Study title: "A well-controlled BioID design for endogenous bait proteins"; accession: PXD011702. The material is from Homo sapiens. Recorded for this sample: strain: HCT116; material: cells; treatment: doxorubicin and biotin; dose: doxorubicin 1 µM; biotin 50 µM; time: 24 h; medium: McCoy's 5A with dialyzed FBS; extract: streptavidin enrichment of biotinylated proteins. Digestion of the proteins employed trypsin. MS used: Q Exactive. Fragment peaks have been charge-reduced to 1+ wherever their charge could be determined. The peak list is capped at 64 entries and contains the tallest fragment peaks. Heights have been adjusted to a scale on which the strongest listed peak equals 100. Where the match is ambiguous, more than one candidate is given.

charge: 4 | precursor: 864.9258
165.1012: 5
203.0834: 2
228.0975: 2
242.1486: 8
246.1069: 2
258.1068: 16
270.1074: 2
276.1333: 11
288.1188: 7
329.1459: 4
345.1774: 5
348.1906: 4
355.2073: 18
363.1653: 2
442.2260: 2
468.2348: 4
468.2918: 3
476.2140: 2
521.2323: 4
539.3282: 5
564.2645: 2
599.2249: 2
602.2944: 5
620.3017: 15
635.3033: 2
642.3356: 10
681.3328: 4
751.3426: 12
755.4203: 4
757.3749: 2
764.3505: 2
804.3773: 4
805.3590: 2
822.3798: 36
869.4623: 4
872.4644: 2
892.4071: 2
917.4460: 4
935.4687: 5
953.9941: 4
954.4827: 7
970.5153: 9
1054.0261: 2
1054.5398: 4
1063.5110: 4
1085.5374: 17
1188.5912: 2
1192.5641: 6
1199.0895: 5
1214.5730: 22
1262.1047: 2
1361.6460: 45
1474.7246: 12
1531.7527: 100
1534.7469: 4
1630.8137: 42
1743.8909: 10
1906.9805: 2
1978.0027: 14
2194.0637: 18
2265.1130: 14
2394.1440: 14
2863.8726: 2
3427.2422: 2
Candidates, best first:
1. FQSSAVMALQEASEAYLVGLFEDTNLCAIHAK: confident
Molecular formula: C153H238N38O49S2 | Calculated monoisotopic mass: 3455.6741 Da | Matched intensity: 91% | Bond coverage: 27 of 31 | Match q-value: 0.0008 | Order not shown by the fragments: F1-Q2, S4-A5, H30-K32
Assigned peaks:
165.1012: 5 "?"
203.0834: 2 "internal MA"
228.0975: 2 "internal SSA-H2O"
242.1486: 8 "internal LQ"
246.1069: 2 "internal SSA"
258.1068: 16 "internal QE"
270.1074: 2 "internal EAS-H2O"
276.1333: 11 "b2"
288.1188: 7 "internal EAS"
329.1459: 4 "internal QEA"
345.1774: 5 "internal SSAV"
348.1906: 4 "internal AYL"
355.2073: 18 "y3"
363.1653: 2 "b3"
442.2260: 2 "internal ALQE"
468.2348: 4 "?"
468.2918: 3 "y4"
476.2140: 2 "?"
521.2323: 4 "b5"
539.3282: 5 "y5"
564.2645: 2 "?"
599.2249: 2 "?"
602.2944: 5 "b6-H2O"
620.3017: 15 "b6"
635.3033: 2 "?"
642.3356: 10 "y6"
681.3328: 4 "y12++"
751.3426: 12 "b7"
755.4203: 4 "y7"
757.3749: 2 "y14-H2O++"
764.3505: 2 "?"
804.3773: 4 "?"
805.3590: 2 "b8-NH3"
822.3798: 36 "b8"
869.4623: 4 "y8"
872.4644: 2 "y16++"
892.4071: 2 "?"
917.4460: 4 "b9-H2O"
935.4687: 5 "b9"
953.9941: 4 "y17++"
954.4827: 7 "?"
970.5153: 9 "y9"
1054.0261: 2 "y19++"
1054.5398: 4 "?"
1063.5110: 4 "b10"
1085.5374: 17 "y10"
1188.5912: 2 "?"
1192.5641: 6 "b11"
1199.0895: 5 "?"
1214.5730: 22 "y11"
1262.1047: 2 "?"
1361.6460: 45 "y12"
1474.7246: 12 "y13"
1531.7527: 100 "y14"
1534.7469: 4 "?"
1630.8137: 42 "y15"
1743.8909: 10 "y16"
1906.9805: 2 "y17"
1978.0027: 14 "y18"
2194.0637: 18 "y20"
2265.1130: 14 "y21"
2394.1440: 14 "y22"
2863.8726: 2 "?"
3427.2422: 2 "?"